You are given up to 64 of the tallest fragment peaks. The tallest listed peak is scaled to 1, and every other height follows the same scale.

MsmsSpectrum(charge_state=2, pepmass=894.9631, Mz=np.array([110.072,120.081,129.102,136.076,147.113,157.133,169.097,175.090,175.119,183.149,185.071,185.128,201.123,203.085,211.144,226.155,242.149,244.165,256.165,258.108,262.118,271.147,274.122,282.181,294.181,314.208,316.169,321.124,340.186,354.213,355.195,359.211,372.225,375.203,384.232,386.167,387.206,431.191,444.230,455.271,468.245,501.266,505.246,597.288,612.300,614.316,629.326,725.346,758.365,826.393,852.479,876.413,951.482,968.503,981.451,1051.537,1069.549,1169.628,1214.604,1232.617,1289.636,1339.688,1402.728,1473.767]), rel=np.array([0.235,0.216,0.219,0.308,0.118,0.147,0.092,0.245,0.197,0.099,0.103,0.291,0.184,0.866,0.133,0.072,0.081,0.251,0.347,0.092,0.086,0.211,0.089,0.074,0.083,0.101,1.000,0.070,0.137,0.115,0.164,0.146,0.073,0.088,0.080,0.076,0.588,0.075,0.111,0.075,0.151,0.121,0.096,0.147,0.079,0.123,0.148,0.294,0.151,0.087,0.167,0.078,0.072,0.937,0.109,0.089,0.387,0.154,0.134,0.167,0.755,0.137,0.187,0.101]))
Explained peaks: y1 +K at 147.11, y2 +P at 244.17, y3 +Q at 372.23, y4 +E at 501.27, y5 +Q at 629.33, y6 +E at 758.37, y8 +PL at 968.50, y9 +T at 1069.55, y10 +Y at 1232.62, y11 +G at 1289.64, y12 +L at 1402.73, y13 +A at 1473.77, b2 +MA at 203.09, b3 +I at 316.17, b4 +A at 387.21, y1-H2O at 129.10, y2-H2O at 226.16, y3-H2O at 354.21, y3-NH3 at 355.20, y5-NH3 at 612.30, y8-NH3 at 951.48, y9-H2O at 1051.54, y10-H2O at 1214.60, a2 at 175.09, a4 at 359.21, int(AI-CO) at 157.13, int(PL-CO) at 183.15, int(AI) at 185.13, int(PL) at 211.14, int(ALG) at 242.15, int(AIA) at 256.17, int(EQ) at 258.11, int(PLE) at 340.19, int(QEQ) at 386.17, int(PLEQ) at 468.25, int(PLEQE) at 597.29, int(PLEQEQ) at 725.35, imm. Y at 136.08
Likeliest peptide: MAIALGYTPLEQEQPK [0.99]
Formula: C80H129N19O25S
Calculated mass: 1787.9128 Da
Precursor mass error: -0.6 ppm
Backbone bonds with an ion: 13 of 15

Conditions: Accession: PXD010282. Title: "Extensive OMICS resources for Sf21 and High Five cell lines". Species in the dataset: Spodoptera frugiperda and Trichoplusia ni. Conditions of this sample: strain: Sf21; material: cells; extract: tryptic peptides, high pH reversed-phase prefractionated; method: MaxQuant Andromeda peak list, HCD FTMS. The protein sample was treated with trypsin for digestion. Note that fragments of known charge are reported as if singly charged.